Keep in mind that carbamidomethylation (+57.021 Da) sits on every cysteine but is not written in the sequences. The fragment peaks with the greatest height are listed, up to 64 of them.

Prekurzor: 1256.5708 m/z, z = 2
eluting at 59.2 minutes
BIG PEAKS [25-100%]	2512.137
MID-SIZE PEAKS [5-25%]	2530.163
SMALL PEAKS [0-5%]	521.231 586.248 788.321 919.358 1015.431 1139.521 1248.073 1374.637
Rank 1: LGDNADMAMIELVDFNELYN[Ammonia-loss]GGK, 0.30; else LGDNADMAMIELVDFN[Ammonia-loss]ELYNGGK, 0.05
The fragments leave the site open.
Precursor neutral mass: 2511.127 Da
Fragment assignments for the first candidate:
521.231	y5+
586.248	b6+
788.321	b8+
919.358	b9+
1015.431	b10-NH3+
1139.521	y10+
1248.073	p-NH3++
2512.137	p+

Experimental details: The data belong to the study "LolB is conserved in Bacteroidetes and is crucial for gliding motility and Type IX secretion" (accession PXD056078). Organism: Flavobacterium johnsoniae. Enzyme: trypsin. MS/MS acquired on timsTOF Pro.